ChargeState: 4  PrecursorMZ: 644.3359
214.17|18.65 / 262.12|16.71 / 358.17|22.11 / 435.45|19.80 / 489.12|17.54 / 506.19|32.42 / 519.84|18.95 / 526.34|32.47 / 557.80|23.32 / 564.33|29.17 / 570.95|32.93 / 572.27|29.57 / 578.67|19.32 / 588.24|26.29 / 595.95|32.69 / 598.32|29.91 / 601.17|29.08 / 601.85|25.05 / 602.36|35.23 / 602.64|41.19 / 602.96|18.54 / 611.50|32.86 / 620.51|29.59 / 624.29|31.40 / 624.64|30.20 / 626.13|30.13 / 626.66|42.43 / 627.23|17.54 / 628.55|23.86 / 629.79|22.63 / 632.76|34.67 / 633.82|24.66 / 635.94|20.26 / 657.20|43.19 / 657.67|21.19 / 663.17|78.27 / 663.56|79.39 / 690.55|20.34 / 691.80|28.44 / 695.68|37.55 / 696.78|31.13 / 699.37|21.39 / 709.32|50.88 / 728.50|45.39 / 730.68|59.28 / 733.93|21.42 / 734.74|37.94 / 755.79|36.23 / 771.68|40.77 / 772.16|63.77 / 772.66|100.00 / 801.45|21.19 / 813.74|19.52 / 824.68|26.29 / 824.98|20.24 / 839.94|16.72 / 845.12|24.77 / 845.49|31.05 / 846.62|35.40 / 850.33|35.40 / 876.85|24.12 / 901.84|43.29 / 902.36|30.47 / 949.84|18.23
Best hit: NM[Oxidation]INVALNN[Deamidated]GTLQHPVKGVHTGSR
Confidence: 60%
Alternative assignments: NM[Oxidation]INVALNNGTLQ[Deamidated]HPVKGVHTGSR (prob. 15%); NM[Oxidation]INVALN[Deamidated]NGTLQHPVKGVHTGSR (prob. 5%); other (prob. 20%)
Same sequence; the site is what is uncertain.
Observed mass: 2573.314 Da
Peak labels (top candidate):
214.17|18.65 [none] / 262.12|16.71 [y2 or b2] / 358.17|22.11 [b3-17] / 435.45|19.80 [none] / 489.12|17.54 [b4] / 506.19|32.42 [none] / 519.84|18.95 [none] / 526.34|32.47 [none] / 557.80|23.32 [none] / 564.33|29.17 [none] / 570.95|32.93 [none] / 572.27|29.57 [none] / 578.67|19.32 [none] / 588.24|26.29 [b5] / 595.95|32.69 [none] / 598.32|29.91 [none] / 601.17|29.08 [none] / 601.85|25.05 [y17^3+] / 602.36|35.23 [none] / 602.64|41.19 [none] / 602.96|18.54 [none] / 611.50|32.86 [none] / 620.51|29.59 [none] / 624.29|31.40 [none] / 624.64|30.20 [none] / 626.13|30.13 [none] / 626.66|42.43 [none] / 627.23|17.54 [none] / 628.55|23.86 [none] / 629.79|22.63 [none] / 632.76|34.67 [none] / 633.82|24.66 [none] / 635.94|20.26 [none] / 657.20|43.19 [none] / 657.67|21.19 [none] / 663.17|78.27 [y19^3+] / 663.56|79.39 [none] / 690.55|20.34 [none] / 691.80|28.44 [b13-18^2+] / 695.68|37.55 [none] / 696.78|31.13 [none] / 699.37|21.39 [none] / 709.32|50.88 [none] / 728.50|45.39 [none] / 730.68|59.28 [none] / 733.93|21.42 [none] / 734.74|37.94 [none] / 755.79|36.23 [none] / 771.68|40.77 [none] / 772.16|63.77 [none] / 772.66|100.00 [none] / 801.45|21.19 [none] / 813.74|19.52 [none] / 824.68|26.29 [none] / 824.98|20.24 [none] / 839.94|16.72 [none] / 845.12|24.77 [y16^2+] / 845.49|31.05 [none] / 846.62|35.40 [none] / 850.33|35.40 [none] / 876.85|24.12 [none] / 901.84|43.29 [y17^2+] / 902.36|30.47 [none] / 949.84|18.23 [none]

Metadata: Organism: Escherichia coli. Sample details: material: cells. The proteins were cleaved with trypsin. Spectra from LTQ Orbitrap Elite. Expect fragment mass errors of up to 0.5 m/z.